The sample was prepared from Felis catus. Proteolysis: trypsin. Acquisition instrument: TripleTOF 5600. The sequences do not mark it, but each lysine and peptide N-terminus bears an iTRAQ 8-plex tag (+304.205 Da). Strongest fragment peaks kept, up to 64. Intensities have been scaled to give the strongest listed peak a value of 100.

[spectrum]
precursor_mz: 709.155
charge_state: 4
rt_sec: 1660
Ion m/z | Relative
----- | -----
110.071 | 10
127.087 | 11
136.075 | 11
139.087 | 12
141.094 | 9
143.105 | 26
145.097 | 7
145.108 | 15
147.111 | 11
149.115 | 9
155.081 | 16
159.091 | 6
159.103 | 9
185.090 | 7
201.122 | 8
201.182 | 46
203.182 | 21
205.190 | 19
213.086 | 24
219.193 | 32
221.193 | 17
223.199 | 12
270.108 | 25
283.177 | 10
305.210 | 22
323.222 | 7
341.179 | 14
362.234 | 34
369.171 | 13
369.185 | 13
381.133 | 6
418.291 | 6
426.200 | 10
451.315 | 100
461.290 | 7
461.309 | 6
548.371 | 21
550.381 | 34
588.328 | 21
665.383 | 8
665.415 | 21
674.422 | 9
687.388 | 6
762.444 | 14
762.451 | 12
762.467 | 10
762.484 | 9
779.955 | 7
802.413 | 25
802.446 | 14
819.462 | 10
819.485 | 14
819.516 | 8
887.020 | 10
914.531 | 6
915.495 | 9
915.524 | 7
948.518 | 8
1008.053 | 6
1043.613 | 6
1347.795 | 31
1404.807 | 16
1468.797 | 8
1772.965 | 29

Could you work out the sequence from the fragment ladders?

The precursor has m/z 709.155 and charge 4+, which gives a neutral mass of 2832.591 Da.

The y ions, taken from the C-terminus, build up from water plus a proton (19.018):
y1 451.315: +432.297 = K(+304.21)
y2 550.381: +99.066 = V
y3 665.415: +115.034 = D
y4 762.467: +97.052 = P
y5 819.485: +57.018 = G
y6 948.518: +129.033 = E
MH+ exceeds the last y ion by 1885.08, corresponding to a stretch of undetermined residues

Start at 1.007 (a proton) and follow the b series from the N-terminus:
b1 362.234: +361.227 = G with the terminal +304.21
b3 588.328: +226.094 = possibly E + P
b4 687.388: +99.060 = V
b5 802.413: +115.025 = D
b6 915.495: +113.082 = L/I
b7 1347.795: +432.300 = K(+304.21)
b8 1404.807: +57.012 = G
b? 1772.965: +368.158 = a stretch of undetermined residues

From b 1772.965, y 948.518 and the neutral mass: 113.12 = L/I

These singly charged ions give only part of the sequence: G[226.094]VDLKG[368.158]LEGPDVK. L stands for leucine or isoleucine, which have the same mass.

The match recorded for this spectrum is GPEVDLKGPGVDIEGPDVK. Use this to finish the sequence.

Gap 226.094 -> PE (226.095)
Gap 368.158 -> PGVD (368.170)
Calculated mass 2832.600 Da; observed 2832.591 Da.

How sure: very high, 99%
Ions assigned: y(1) at 451.315; y(2) at 550.381; y(3) at 665.415; y(4) at 762.467; y(5) at 819.485; y(6) at 948.518; b(1) at 362.234; b(3) at 588.328; b(4) at 687.388; b(5) at 802.413; b(6) at 915.495; b(7) at 1347.795; b(8) at 1404.807; b(10)^2+ at 779.955; b(12) at 1772.965; b(12)^2+ at 887.020; b(14)^2+ at 1008.053; y(5)-NH3 at 802.446; y(7)-H2O at 1043.613; y(12)-H2O at 1468.797; internal GPD at 270.108; internal PGVD at 369.171; whole tag at 305.210